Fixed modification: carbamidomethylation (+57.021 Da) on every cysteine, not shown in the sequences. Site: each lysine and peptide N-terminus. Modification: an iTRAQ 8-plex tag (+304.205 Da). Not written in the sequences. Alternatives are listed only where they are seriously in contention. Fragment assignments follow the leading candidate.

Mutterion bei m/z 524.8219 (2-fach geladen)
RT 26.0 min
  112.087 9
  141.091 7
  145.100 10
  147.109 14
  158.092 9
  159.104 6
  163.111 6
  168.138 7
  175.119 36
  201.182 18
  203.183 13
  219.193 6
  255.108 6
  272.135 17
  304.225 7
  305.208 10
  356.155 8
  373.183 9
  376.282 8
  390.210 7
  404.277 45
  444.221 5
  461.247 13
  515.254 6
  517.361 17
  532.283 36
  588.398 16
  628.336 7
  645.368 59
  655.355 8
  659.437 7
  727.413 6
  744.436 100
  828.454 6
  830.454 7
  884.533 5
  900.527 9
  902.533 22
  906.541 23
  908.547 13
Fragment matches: y6 645.368; b1 404.277; y1 175.119; y5 532.283; b2 517.361; y2-NH3 272.135; b3 588.398; y4 461.247; imm R-NH3 112.087; y1-NH3 158.092; y3-NH3 373.183; a1 376.282; b4 659.437; y3 390.210; y6-NH3 628.336; y5-NH3 515.254; y4-NH3 444.221
Possible identities: {"VIAATNR": "fair", "VLAATNR": "speculative"}
The I/L forms fit the peaks equally well.

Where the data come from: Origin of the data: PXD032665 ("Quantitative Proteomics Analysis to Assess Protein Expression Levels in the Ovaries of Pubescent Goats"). The sample was sourced from Capra hircus. Sample details: strain: Anhui white goat; material: ovary; itraq mix: prepubertal and pubertal ovaries. Digest: trypsin. Recorded on Q Exactive HF.